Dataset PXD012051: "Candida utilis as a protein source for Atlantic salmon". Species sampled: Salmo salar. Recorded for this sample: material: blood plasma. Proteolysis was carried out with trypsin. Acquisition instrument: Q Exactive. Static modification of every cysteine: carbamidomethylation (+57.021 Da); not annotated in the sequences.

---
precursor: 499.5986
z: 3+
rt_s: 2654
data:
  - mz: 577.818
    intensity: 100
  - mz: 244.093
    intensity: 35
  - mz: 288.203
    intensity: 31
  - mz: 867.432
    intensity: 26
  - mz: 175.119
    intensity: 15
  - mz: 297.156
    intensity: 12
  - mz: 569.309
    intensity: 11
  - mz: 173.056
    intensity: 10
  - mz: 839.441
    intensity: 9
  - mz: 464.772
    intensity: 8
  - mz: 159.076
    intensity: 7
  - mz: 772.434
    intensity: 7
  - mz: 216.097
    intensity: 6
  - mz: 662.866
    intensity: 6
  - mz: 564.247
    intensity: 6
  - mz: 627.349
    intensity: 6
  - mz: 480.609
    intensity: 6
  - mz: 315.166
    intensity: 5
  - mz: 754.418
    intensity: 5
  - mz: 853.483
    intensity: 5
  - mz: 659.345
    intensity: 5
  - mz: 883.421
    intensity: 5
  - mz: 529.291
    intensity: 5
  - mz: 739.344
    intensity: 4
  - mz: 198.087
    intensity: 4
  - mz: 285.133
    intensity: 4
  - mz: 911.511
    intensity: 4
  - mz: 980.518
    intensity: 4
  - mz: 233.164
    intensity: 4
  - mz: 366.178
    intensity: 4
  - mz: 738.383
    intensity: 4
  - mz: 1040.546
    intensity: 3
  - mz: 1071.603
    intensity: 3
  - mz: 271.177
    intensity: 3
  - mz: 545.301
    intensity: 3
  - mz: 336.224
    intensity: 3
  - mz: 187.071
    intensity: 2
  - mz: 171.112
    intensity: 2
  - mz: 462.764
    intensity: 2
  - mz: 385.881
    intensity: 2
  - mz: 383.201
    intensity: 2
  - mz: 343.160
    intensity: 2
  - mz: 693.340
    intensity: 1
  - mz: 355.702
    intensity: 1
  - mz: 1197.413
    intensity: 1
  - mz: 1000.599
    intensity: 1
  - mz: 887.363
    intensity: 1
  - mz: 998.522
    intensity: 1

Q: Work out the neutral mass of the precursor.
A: The m/z less the proton mass (1.00728), all multiplied by 3, is 1495.774 Da.

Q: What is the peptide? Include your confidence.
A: GDAVPERLNGAEIR
Chance of being right: 99%
Other possibilities: none

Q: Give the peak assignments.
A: y10 2+ 577.818, b3 244.093, y2 288.203, y1 175.119, y10-NH3 2+ 569.309, b2 173.056, y8 2+ 464.772, int(DA-CO) 159.076, y7 772.434, a3 216.097, y12 2+ 662.866, y11 2+ 627.349, a4 315.166, y7-H2O 754.418, y6 659.345, y9 2+ 529.291, y8-NH3 911.511, y9-NH3 1040.546, y2-NH3 271.177, y5 545.301, int(DA) 187.071, int(AV) 171.112, int(PER) 383.201, b4 343.160